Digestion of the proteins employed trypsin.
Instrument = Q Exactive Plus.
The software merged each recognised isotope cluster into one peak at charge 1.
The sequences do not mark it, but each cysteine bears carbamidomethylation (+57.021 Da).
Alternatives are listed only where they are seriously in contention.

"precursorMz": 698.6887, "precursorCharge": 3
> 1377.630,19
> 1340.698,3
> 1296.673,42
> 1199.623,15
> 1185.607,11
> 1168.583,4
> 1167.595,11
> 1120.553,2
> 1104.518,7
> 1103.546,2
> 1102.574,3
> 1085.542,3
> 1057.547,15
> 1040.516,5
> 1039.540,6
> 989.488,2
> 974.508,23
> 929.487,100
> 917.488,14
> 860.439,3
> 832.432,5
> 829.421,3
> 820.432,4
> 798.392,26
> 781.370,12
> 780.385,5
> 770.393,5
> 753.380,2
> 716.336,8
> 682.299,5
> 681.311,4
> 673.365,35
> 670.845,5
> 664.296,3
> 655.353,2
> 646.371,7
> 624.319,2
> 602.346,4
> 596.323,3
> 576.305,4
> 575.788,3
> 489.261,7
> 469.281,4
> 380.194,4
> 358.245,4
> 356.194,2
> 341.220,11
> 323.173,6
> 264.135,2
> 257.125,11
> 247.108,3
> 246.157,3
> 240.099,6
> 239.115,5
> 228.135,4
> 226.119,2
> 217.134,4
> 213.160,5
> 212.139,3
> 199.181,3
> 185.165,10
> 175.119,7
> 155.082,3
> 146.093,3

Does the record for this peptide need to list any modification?
No, nothing to report.

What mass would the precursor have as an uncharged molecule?
Neutral mass: 2093.044 Da; formula: (m/z − 1.00728) × 3.

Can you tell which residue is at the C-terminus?
R, arginine.

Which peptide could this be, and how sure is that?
{"QAQHSFVPPQGPFPTATQR": 0.90, "QQAHSFVPPQGPFPTATQR": 0.10}
Two adjacent residues could be the other way round.

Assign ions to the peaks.
y1 at 175.119, internal PPQ at 323.173, internal PPQG at 380.194, y5 at 576.305, internal PPQGPF at 624.319, y6-18 at 655.353, y6 at 673.365, b6-18 at 681.311, b6-17 at 682.299, a7 at 770.393, b7-18 at 780.385, b7-17 at 781.370, b7 at 798.392, y7 at 820.432, y8 at 917.488, y9 at 974.508, y10-17 at 1085.542, y10 at 1102.574, b10 at 1120.553, y11 at 1199.623, y12 at 1296.673

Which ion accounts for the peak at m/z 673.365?
Assignment for m/z 673.365: y6, i.e. the last 6 residues (PTATQR), charge 1+.

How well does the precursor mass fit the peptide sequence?
By calculation the m/z is 698.6887, which means an error of 0.0 ppm.

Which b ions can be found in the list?
b7 and b10.

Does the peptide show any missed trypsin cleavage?
Missed cleavages: none.